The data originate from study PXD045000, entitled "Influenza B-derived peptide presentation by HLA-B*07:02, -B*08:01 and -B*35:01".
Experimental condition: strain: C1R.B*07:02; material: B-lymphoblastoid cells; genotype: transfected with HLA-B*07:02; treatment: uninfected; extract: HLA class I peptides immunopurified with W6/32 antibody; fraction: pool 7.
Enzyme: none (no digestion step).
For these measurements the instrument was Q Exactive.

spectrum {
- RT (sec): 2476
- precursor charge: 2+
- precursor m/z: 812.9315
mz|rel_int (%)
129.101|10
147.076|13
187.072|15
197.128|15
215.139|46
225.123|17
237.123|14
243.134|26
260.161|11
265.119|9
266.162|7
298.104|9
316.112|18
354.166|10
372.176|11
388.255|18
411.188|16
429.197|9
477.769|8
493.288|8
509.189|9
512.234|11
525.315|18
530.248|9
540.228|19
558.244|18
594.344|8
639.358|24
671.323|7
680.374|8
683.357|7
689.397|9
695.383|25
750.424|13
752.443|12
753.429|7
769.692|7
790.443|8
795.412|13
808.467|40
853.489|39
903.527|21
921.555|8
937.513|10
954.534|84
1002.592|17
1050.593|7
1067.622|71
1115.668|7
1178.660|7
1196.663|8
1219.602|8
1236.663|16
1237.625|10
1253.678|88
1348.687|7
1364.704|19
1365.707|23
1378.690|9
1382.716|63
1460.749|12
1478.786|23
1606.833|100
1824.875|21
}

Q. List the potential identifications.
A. ELEGEITTLNHKLQ
Confidence in the match: 0.99
Runners-up: none in contention

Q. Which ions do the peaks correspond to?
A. 147.076 -> y1 +Q, 260.161 -> y2 +L, 388.255 -> y3 +K, 525.315 -> y4 +H, 639.358 -> y5 +N, 752.443 -> y6 +L, 853.489 -> y7 +T, 954.534 -> y8 +T, 477.769 -> y8++, 1067.622 -> y9 +I, 1196.663 -> y10 +E, 1253.678 -> y11 +G, 1382.716 -> y12 +E, 243.134 -> b2 +EL, 372.176 -> b3 +E, 429.197 -> b4 +G, 558.244 -> b5 +E, 671.323 -> b6 +I, 1365.707 -> b12, 683.357 -> b12++, 1478.786 -> b13 +L, 937.513 -> y8-NH3, 1050.593 -> y9-NH3, 1178.660 -> y10-H2O, 1236.663 -> y11-NH3, 1364.704 -> y12-H2O, 225.123 -> b2-H2O, 354.166 -> b3-H2O, 411.188 -> b4-H2O, 540.228 -> b5-H2O, 1219.602 -> b11-H2O, 1348.687 -> b12-NH3, 215.139 -> a2, 530.248 -> a5, 187.072 -> internal EG, 266.162 -> internal HK, 298.104 -> internal EGE-H2O, 316.112 -> internal EGE, 493.288 -> internal LNHK

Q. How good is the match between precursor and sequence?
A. Since the calculated m/z is 812.9307, the error works out to +1.0 ppm.

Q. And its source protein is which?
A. Bone marrow stromal antigen 2 (BST2, Q10589), residues 115 to 128.

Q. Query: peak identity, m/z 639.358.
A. m/z 639.358 is labelled y5, which refers to the last 5 residues (NHKLQ), charge 1+.